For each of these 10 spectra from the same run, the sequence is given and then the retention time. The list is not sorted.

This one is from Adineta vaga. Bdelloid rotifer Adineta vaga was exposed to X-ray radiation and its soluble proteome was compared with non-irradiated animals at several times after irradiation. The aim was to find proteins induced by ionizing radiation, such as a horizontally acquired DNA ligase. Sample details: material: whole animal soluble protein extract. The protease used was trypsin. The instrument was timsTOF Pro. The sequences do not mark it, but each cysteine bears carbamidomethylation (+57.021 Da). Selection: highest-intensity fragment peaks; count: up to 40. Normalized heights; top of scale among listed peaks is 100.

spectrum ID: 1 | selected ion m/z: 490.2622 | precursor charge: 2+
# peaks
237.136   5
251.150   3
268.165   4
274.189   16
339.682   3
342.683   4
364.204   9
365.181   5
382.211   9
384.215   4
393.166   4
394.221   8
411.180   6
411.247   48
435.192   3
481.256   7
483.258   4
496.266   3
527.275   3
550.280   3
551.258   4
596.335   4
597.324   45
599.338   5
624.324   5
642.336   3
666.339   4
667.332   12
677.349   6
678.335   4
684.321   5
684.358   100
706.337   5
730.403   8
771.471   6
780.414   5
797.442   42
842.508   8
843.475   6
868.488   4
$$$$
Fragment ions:
mz,ion
274.19,y2
411.25,y3
597.32,y4
684.36,y5
342.68,y5 2+
797.44,y6
868.49,y7
706.34,b6
394.22,y3-NH3
666.34,y5-H2O
667.33,y5-NH3
780.41,y6-NH3
365.18,b4-H2O
551.26,b5-H2O
268.17,a3
678.34,a6
481.26,prec-H2O 2+
237.14,int. HV
393.17,int. SWH-H2O
411.18,int. SWH
Call: [Gln->pyro-Glu]-QALSWHVR [high, 99%]
Recorded at 23.1 min

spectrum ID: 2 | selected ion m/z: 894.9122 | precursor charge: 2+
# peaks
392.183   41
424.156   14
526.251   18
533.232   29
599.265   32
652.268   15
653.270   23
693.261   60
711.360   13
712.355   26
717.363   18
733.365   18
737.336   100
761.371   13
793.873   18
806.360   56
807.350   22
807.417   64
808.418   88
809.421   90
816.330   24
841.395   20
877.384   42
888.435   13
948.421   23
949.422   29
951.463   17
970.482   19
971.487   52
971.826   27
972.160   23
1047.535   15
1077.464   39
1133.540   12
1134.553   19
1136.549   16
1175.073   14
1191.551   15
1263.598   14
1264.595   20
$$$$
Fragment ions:
mz,ion
533.23,y5
693.26,y6
877.38,y8
948.42,y9
1077.46,y10
737.34,y14 2+
793.87,y15 2+
599.27,b6
712.36,b7
841.40,b8
526.25,int. PDALE
Call: SDLPDALEAALCGGDER [high, 99%]
Recorded at 80.1 min

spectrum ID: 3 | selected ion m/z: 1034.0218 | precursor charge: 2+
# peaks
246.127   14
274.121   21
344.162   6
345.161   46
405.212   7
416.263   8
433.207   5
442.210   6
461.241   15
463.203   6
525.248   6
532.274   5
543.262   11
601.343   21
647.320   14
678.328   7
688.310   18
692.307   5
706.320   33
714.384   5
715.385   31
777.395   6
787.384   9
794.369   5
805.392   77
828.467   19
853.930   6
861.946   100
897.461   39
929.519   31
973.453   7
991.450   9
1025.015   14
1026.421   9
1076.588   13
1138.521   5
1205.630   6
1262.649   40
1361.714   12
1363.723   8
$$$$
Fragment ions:
mz,ion
416.26,y3
601.34,y5
715.39,y6
828.47,y7
929.52,y8
1076.59,y9
1205.63,y10
1262.65,y11
1361.71,y12
861.95,y15 2+
897.46,y16 2+
274.12,b2
345.16,b3
442.21,b4
543.26,b5
706.32,b6
805.39,b7
991.45,b9
1138.52,b10
525.25,b5-H2O
688.31,b6-H2O
787.38,b7-H2O
973.45,b9-H2O
246.13,a2
678.33,a6
777.40,a7
1025.02,prec-H2O 2+
433.21,int. APTY
461.24,int. PTYV
Call: CLAPTYVGEFTLNGQQLR [high, 99%]
Recorded at 71.7 min

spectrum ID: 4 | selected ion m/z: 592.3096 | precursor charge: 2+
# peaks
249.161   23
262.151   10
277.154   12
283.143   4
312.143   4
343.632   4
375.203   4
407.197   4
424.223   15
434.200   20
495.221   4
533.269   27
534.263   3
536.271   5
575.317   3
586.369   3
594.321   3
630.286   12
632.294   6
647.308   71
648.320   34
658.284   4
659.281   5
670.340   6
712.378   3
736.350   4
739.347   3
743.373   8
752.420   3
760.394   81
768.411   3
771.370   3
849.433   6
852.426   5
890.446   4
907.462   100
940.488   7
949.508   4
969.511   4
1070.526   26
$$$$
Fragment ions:
mz,ion
262.15,y2
434.20,y4
533.27,y5
647.31,y6
760.39,y7
907.46,y8
1070.53,y9
277.15,b2
424.22,b3
630.29,y6-NH3
743.37,y7-NH3
249.16,a2
375.20,int. FLN
Call: IYFLNVGDSR [high, 99%]
Recorded at 58.0 min

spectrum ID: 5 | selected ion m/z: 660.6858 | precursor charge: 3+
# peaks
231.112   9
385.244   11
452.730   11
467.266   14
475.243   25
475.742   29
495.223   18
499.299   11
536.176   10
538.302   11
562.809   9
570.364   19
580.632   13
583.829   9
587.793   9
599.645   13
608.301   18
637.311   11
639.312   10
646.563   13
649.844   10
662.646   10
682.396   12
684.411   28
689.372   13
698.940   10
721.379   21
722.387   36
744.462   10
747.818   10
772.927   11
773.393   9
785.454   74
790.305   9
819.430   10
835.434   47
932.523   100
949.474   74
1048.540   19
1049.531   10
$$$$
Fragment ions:
mz,ion
570.36,y5
684.41,y6
785.45,y7
932.52,y8
495.22,b4
608.30,b5
721.38,b6
835.43,b7
949.47,b8
475.24,b8 2+
1048.54,b9
475.74,b8 2+ iso1
Call: DELHILNNVFTNPNVLK [fairly high, 90%]
Recorded at 78.1 min

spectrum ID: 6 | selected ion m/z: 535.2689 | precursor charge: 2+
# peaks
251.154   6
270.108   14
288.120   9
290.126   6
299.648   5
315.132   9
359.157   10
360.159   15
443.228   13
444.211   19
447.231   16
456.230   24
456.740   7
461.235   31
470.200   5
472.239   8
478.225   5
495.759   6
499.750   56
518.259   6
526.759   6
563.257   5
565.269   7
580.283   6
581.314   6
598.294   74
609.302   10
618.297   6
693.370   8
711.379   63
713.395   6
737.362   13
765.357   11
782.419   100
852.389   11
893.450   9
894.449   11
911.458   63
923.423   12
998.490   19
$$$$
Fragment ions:
mz,ion
461.24,y4
598.29,y5
299.65,y5 2+
711.38,y6
782.42,y7
911.46,y8
456.23,y8 2+
998.49,y9
499.75,y9 2+
288.12,b3
359.16,b4
472.24,b5
609.30,b6
737.36,b7
923.42,b9
443.23,y4-H2O
444.21,y4-NH3
580.28,y5-H2O
693.37,y6-H2O
893.45,y8-H2O
447.23,y8-H2O 2+
270.11,b3-H2O
526.76,prec-NH3 2+
315.13,int. QGE
Call: ASEALHQGEK [high, 99%]
Recorded at 0.0 min

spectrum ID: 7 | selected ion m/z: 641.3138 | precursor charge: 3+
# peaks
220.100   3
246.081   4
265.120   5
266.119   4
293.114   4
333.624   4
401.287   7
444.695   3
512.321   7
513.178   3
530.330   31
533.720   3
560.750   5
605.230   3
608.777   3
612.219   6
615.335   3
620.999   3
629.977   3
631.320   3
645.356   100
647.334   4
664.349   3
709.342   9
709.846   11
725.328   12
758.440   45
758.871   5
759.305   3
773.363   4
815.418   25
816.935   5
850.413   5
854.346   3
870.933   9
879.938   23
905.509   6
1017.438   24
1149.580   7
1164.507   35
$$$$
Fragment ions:
mz,ion
401.29,y3
530.33,y4
645.36,y5
758.44,y6
905.51,y7
1149.58,y9
709.34,y11 2+
758.87,y12 2+
815.42,y13 2+
879.94,y14 2+
293.11,b2
773.36,b6
444.70,b7 2+
1017.44,b8
1164.51,b9
512.32,y4-H2O
870.93,y14-H2O 2+
265.12,a2
513.18,int. HMDE
709.85,y11 2+ iso1
Call: YELVHMDEFIDELLR [high, 99%]
Recorded at 95.1 min

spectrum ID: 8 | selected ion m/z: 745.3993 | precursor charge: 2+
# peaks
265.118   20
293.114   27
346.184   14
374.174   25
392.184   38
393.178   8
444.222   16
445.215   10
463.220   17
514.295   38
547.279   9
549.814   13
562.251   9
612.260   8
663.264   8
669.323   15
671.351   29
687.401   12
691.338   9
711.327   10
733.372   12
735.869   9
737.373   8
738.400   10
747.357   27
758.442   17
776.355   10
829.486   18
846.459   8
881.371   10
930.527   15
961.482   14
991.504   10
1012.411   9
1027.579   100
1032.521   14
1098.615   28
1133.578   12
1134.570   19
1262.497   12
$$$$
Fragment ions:
mz,ion
687.40,y7
758.44,y8
829.49,y9
930.53,y10
1027.58,y11
514.30,y11 2+
1098.62,y12
549.81,y12 2+
293.11,b2
392.18,b3
463.22,b4
374.17,b3-H2O
445.22,b4-H2O
265.12,a2
Call: EYVAPTAAAGAEIVK [high, 99%]
Recorded at 45.1 min

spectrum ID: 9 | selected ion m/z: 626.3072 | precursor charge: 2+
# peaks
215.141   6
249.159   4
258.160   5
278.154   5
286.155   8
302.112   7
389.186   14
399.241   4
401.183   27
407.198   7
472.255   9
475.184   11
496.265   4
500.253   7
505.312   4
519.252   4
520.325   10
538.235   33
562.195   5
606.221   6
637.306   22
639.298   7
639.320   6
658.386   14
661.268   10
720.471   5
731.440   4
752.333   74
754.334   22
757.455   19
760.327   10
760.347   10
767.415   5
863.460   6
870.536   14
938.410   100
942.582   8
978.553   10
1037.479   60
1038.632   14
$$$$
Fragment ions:
mz,ion
278.15,y2
407.20,y3
538.24,y4
637.31,y5
752.33,y6
938.41,y7
1037.48,y8
519.25,y8 2+
215.14,b2
389.19,y3-H2O
258.16,int. VW-CO
286.16,int. VW
302.11,int. WD
399.24,int. LVW
401.18,int. VWD
475.18,int. DVME
500.25,int. VWDV
Call: TLVWDVMEMK [high, 99%]
Recorded at 74.6 min

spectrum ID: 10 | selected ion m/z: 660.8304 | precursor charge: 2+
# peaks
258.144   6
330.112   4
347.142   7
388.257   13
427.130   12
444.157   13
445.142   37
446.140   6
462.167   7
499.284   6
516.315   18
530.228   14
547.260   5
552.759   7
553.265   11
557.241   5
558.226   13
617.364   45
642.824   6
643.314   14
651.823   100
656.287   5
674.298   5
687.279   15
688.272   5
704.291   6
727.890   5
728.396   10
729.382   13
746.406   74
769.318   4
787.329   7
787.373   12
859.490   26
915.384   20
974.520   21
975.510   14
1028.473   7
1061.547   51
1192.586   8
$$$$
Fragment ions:
mz,ion
388.26,y3
516.32,y4
617.36,y5
746.41,y6
859.49,y7
974.52,y8
1061.55,y9
1192.59,y10
347.14,b3
462.17,b4
704.29,b6
258.14,y2-NH3
499.28,y4-NH3
728.40,y6-H2O
729.38,y6-NH3
330.11,b3-NH3
444.16,b4-H2O
445.14,b4-NH3
557.24,b5-H2O
558.23,b5-NH3
787.33,b7-H2O
915.38,b8-H2O
1028.47,b9-H2O
651.82,prec-H2O 2+
Call: QMSDIETQLQK [high, 99%]
Recorded at 35.8 min